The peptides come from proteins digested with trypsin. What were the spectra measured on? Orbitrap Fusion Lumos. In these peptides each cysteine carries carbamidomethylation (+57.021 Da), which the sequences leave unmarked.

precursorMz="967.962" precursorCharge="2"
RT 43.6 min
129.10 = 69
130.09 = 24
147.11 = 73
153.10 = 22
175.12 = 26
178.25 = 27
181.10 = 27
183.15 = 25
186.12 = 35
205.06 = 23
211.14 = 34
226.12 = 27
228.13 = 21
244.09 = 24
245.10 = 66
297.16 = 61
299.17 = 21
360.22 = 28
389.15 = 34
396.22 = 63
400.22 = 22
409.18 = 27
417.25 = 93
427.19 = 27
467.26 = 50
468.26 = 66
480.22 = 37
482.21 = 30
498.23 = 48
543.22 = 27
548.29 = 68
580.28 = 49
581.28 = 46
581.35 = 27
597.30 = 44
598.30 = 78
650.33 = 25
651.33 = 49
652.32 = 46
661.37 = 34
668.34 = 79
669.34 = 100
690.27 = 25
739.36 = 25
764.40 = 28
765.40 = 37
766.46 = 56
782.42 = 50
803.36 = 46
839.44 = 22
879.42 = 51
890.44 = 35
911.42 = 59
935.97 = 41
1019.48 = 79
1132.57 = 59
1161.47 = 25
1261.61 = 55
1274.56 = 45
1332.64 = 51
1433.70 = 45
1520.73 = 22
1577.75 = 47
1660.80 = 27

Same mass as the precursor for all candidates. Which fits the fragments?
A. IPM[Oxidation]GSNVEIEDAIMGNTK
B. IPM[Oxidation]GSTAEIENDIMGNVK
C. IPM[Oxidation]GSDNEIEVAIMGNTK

IPM[Oxidation]GSTAEIENDIMGNVK, option B. The number of matched b and y ions is 6 for A, 17 for B and 6 for C.

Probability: 99%
Ions assigned:
* 147.11 = y1+
* 360.22 = y3+
* 417.25 = y4+
* 548.29 = y5+
* 661.37 = y6+
* 890.44 = y8+
* 1019.48 = y9+
* 1132.57 = y10+
* 1261.61 = y11+
* 1332.64 = y12+
* 1433.70 = y13+
* 1520.73 = y14+
* 1577.75 = y15+
* 911.42 = y17++
* 211.14 = b2+
* 803.36 = b8+
* 1274.56 = b12+
* 129.10 = y1-H2O+
* 130.09 = y1-NH3+
* 400.22 = y4-NH3+
* 879.42 = y17-CH4SO++
* 739.36 = b8-CH4SO+
* 183.15 = a2+
* 935.97 = p-CH4SO++
* 389.15 = internal-PM[Oxidation]GS